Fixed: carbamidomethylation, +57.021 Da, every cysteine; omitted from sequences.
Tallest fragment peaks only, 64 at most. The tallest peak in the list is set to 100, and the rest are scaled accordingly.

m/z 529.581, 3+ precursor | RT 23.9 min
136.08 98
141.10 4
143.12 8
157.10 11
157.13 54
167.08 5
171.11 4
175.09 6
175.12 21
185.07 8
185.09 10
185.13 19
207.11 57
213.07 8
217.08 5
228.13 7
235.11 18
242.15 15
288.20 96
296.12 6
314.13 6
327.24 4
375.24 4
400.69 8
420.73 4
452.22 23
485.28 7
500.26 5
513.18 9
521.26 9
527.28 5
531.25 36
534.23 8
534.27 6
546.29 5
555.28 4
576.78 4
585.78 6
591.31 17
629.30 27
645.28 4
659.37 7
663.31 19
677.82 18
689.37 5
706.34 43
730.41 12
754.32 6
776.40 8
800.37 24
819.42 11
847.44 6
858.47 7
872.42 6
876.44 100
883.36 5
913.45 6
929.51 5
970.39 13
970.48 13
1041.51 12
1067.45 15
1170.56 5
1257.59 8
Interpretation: DRLEEALDPDEER (confidence 0.60)
Measured neutral mass: 1585.721 Da
Identified fragments:
y1 175.12
y5 645.28
y5-H2O++ 314.13

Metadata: Biological source: Homo sapiens. Conditions of this sample: material: stress granule immunoprecipitate; genotype: FUS wild type; treatment: anti-GFP pull-down (GFP-G3BP1); stress: sodium arsenite 0.5 mM. Proteins were subjected to digestion with trypsin. MS2 spectra: HCD, acquired on Orbitrap Exploris 480.